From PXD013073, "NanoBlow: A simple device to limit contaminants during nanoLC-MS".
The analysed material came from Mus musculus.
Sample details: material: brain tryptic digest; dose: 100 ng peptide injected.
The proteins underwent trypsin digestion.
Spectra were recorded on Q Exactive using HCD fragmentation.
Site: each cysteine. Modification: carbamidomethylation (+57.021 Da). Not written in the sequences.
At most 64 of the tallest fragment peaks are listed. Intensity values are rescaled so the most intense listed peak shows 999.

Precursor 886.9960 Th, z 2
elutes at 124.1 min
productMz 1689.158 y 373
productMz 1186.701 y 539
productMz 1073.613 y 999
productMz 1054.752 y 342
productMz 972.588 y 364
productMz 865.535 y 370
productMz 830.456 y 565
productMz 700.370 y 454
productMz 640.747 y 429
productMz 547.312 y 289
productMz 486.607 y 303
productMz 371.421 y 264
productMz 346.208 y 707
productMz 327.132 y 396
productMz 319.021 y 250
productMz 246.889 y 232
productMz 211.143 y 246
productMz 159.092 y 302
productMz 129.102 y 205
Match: LPNDFLTSVVDLIGAAK - high, 90%
Modifications: none
Share of listed intensity explained: 59%
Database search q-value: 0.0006
Taxon: Mus musculus
Precursor neutral mass: 1771.977 Da
Residues the ladder does not order: N3-F5, S8-I13, G14-K17
Fragment assignments: {"y4": 346.208, "y10": 972.588, "y11": 1073.613, "y12": 1186.701, "y16 2+": 830.456, "b2": 211.143, "b6": 700.370, "y1-H2O": 129.102, "PND internal": 327.132}